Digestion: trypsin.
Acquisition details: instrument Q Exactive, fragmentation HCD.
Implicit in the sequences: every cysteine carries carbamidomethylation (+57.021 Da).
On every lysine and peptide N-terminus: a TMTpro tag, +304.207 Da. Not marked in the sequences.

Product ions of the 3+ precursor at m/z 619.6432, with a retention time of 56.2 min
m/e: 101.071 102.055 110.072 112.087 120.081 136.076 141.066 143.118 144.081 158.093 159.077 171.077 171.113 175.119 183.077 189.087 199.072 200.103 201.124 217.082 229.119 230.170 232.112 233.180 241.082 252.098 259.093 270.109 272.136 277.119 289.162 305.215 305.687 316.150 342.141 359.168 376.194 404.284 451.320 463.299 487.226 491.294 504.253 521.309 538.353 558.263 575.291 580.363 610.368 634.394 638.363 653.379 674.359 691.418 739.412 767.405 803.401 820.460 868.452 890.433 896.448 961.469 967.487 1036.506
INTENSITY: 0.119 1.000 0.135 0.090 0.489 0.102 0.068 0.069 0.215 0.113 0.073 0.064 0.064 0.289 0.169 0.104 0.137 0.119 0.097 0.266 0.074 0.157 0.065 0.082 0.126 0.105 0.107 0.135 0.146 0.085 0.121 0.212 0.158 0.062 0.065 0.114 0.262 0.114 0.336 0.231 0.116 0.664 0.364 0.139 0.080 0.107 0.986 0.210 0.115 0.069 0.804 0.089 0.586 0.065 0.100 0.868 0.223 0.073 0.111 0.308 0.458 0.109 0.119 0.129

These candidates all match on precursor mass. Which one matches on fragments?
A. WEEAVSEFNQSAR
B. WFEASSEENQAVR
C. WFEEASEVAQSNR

The answer is C. Count the b and y ions that match: 3 for A, 4 for B and 14 for C.

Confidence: 99%
Peak labels: immonium Q = 101.071; immonium E = 102.055; immonium R-NH3 = 112.087; immonium F = 120.081; AS-H2O internal = 141.066; VA-CO internal = 143.118; y1-NH3+ = 158.093; AS internal = 159.077; VA internal = 171.113; y1+ = 175.119; SE-CO internal = 189.087; SE-H2O internal = 199.072; AQ internal = 200.103; EV-CO internal = 201.124; SE internal = 217.082; EV internal = 229.119; EE-H2O internal = 241.082; EE internal = 259.093; y2-NH3+ = 272.136; FE internal = 277.119; y2+ = 289.162; cleaved tag = 305.215; SEV internal = 316.150; y3-NH3+ = 359.168; y3+ = 376.194; a1+ = 463.299; y4-NH3+ = 487.226; b1+ = 491.294; y4+ = 504.253; y5-NH3+ = 558.263; y5+ = 575.291; a2+ = 610.368; b2+ = 638.363; y6+ = 674.359; a3+ = 739.412; b3+ = 767.405; y7+ = 803.401; a4+ = 868.452; y8+ = 890.433; b4+ = 896.448; y9+ = 961.469; b5+ = 967.487; b6-H2O+ = 1036.506